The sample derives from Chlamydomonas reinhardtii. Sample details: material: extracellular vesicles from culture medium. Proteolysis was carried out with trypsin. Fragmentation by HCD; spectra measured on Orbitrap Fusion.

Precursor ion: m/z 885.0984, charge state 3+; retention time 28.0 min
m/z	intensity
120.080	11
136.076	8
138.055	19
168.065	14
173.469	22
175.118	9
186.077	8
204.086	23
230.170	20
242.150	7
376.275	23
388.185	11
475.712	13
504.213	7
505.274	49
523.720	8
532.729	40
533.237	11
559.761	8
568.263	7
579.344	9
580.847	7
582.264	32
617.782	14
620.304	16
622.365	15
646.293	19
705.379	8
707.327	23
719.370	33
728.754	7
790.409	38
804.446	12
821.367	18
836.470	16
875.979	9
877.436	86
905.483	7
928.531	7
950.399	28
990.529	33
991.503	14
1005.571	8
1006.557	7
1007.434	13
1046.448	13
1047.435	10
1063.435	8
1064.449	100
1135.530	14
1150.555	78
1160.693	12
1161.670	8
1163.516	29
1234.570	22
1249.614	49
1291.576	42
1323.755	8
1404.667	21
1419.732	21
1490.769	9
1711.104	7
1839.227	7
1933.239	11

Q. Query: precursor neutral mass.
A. 2652.273 Da, from (m/z − 1.00728) × 3.

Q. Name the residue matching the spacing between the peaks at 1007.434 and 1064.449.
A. The gap comes to 57.015. The residue that fits is glycine (G), residue mass 57.021.

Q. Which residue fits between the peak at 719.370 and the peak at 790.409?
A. The step is 71.039; alanine (A) has residue mass 71.037 and matches it.

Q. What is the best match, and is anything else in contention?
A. [TMT6plex]-TSC[Carbamidomethyl]ENEGGVAGLVC[Carbamidomethyl]LSAVDGSSVR
Match probability: 99%

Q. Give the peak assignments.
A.
ion	m/z
y1	175.118
tag ion	230.170
int AGL	242.150
y5	505.274
y6	620.304
b4	707.327
y7	719.370
y8	790.409
b5	821.367
y9	877.436
b6	950.399
y10	990.529
b7	1007.434
b8-H2O	1046.448
b8-NH3	1047.435
b8	1064.449
a9	1135.530
y11	1150.555
b9	1163.516
b10	1234.570
y12	1249.614
b11	1291.576
b12	1404.667
y14	1419.732
y15	1490.769

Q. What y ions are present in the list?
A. y1, y5, y6, y7, y8, y9, y10, y11, y12, y14 and y15.

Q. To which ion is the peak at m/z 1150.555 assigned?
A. The ion at m/z 1150.555 is y11, corresponding to the last 11 residues (CLSAVDGSSVR), charge 1+.

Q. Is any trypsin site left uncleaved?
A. Missed sites: 0.

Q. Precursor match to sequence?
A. Error in ppm: +1.8 (calculated m/z 885.0968).